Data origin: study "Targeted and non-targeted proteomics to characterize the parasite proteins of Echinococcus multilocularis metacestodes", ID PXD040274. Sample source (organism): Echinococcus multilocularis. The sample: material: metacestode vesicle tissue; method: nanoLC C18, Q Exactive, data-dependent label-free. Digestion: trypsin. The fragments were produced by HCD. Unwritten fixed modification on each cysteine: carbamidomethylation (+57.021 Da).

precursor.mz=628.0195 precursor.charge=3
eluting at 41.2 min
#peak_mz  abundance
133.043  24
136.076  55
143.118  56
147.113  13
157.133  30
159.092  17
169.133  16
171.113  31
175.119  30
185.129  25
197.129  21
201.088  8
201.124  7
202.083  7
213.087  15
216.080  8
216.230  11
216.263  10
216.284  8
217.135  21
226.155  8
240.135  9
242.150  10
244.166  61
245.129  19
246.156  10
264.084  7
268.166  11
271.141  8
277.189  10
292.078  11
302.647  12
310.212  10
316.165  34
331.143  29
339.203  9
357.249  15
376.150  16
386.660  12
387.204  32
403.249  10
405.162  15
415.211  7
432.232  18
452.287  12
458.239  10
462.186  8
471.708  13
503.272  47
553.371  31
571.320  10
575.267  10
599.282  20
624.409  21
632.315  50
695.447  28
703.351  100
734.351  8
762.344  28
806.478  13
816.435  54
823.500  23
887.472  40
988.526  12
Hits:
1. IAPFAAPDYIQAAPVLPK - 0.99
Chemical formula: C91H140N20O23 | Intensity explained: 37% | Cleavages seen: 9 of 17 | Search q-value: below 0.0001 | Source protein: Acetyl-coenzyme A synthetase (EmuJ_000817300, A0A068YEE1) | Position in protein: 631-648 | Taxon: Echinococcus multilocularis | Observed mass: 1881.037 Da | Order not fixed by the main ion series: I1-A2, P3-A6, P7-I10, P14-V15
Annotated peaks:
147.113	y1
244.166	y2
357.249	y3
553.371	y5
277.189	y5++
624.409	y6
695.447	y7
823.500	y8
185.129	b2
571.320	b6
226.155	y2-H2O
806.478	y8-NH3
157.133	a2
240.135	AAP internal
268.166	APV internal
271.141	QAA internal
310.212	PVL internal
316.165	APF internal
339.203	AAPV internal
376.150	PDY internal
387.204	APFA internal
599.282	PFAAPD internal
136.076	imm Y